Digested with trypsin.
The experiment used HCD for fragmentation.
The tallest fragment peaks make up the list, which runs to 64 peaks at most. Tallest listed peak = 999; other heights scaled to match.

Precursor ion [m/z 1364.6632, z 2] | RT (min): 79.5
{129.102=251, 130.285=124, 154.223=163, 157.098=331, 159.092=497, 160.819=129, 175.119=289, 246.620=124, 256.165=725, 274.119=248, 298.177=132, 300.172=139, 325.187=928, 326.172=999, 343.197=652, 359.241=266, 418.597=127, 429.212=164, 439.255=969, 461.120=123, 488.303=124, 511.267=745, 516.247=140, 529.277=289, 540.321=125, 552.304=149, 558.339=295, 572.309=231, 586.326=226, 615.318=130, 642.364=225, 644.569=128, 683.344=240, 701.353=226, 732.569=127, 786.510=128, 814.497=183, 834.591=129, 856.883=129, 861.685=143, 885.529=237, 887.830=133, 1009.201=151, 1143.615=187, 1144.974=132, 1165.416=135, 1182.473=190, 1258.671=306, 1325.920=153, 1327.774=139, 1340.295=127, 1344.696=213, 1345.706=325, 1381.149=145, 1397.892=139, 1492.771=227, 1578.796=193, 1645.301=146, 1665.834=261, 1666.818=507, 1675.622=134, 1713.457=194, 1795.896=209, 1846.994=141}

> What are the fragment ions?
y1	175.119
y3	359.241
y5	558.339
y7	814.497
y8	885.529
y10	1143.615
y12	1344.696
y14	1578.796
y15	1665.834
b1	157.098
b2	256.165
b3	343.197
b4	529.277
b5	642.364
b3-H2O	325.187
b4-H2O	511.267
a1	129.102
SW internal	274.119
WL internal	300.172
WLE internal	429.212
SWLE internal	516.247
imm(W)	159.092
y12 isotope	1345.706

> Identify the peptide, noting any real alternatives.
#1 [Carbamyl]-IVSWLEYESSFSNEEAQKAQALR (firm, 99%)

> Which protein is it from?
Peptidyl-prolyl cis-trans isomerase FKBP4 (FKBP4, Q02790), residues 296 to 318.